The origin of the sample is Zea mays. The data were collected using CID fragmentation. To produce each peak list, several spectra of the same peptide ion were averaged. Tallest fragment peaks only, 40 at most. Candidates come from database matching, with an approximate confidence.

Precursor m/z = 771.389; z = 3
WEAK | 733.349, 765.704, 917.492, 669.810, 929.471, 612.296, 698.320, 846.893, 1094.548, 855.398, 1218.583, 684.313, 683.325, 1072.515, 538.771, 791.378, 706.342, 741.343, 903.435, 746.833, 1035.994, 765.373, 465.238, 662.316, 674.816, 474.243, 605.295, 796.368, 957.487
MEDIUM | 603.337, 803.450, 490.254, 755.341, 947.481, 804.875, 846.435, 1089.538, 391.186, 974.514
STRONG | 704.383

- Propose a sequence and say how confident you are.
  LQPHGEALTFEDGNVTLVESR
Chance of being right: 0.99
Runners-up: nothing close

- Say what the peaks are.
  391.186 y3, 465.238 b9-18(2+), 474.243 b9(2+), 490.254 y4, 538.771 b10-18(2+), 603.337 y5, 605.295 PHGEAL internal, 612.296 b11(2+), 662.316 b6, 669.810 b12(2+), 674.816 y12-17(2+), 683.325 y12(2+), 698.320 b13(2+), 704.383 y6, 733.349 b7, 746.833 b14-17(2+), 755.341 b14(2+), 765.373 parent-18(3+), 765.704 parent-17(3+), 796.368 b15-17(2+), 803.450 y7, 804.875 b15(2+), 846.435 b8, 855.398 b16(2+), 917.492 y8, 929.471 b9-18, 947.481 b9, 957.487 y9-17, 974.514 y9, 1035.994 y19(2+), 1072.515 y10-17, 1089.538 y10, 1094.548 b10, 1218.583 y11

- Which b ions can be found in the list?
  b6, b7, b8, b9, b10, b11, b12, b13, b14, b15 and b16.

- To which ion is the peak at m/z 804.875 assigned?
  m/z 804.875 is b15(2+): the first 15 residues (LQPHGEALTFEDGNV), charge 2+.

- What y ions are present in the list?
  y3, y4, y5, y6, y7, y8, y9, y10, y11, y12 and y19.